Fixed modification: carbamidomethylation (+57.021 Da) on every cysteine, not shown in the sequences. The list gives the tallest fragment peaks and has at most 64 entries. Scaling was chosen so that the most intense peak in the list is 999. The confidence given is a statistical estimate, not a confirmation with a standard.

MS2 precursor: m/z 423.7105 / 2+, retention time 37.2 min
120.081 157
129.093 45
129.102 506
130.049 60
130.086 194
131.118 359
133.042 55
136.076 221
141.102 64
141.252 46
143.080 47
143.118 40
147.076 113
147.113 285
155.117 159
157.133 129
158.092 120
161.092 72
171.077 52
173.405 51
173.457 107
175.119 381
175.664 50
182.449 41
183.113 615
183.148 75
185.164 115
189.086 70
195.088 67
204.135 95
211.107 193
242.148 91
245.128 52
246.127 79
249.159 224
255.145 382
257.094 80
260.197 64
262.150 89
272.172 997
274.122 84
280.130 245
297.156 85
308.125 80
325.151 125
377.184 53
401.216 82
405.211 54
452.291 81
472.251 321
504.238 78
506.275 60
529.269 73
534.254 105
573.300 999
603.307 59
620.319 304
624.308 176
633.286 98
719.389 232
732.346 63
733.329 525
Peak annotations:
175.119: y1 +R
272.172: y2 +P
401.216: y3 +E
472.251: y4 +A
573.300: y5 +T
733.329: y6 +C
274.122: b2 +LC
158.092: y1-NH3
255.145: y2-NH3
246.127: a2
133.042: imm(C(cam))
Possible sequences:
1) LCTAEPR, 99%
Theoretical neutral mass: 845.4065 Da; Protein match: Tetratricopeptide repeat protein 12 (TTC12, Q9H892); Residues: 675-681; Organism: Homo sapiens

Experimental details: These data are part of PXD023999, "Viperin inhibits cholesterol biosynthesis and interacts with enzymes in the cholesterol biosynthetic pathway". Sample origin: Homo sapiens. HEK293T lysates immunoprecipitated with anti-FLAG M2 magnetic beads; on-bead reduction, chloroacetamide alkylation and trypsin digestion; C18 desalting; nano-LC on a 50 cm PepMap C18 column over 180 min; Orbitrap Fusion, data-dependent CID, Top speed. Experimental condition: strain: HEK293T; material: cells; genotype: 3x-FLAG-viperin overexpression; treatment: anti-FLAG pull-down; extract: anti-FLAG immunoprecipitation. The proteins underwent trypsin digestion. The instrument was Orbitrap Fusion, and the fragmentation method was HCD.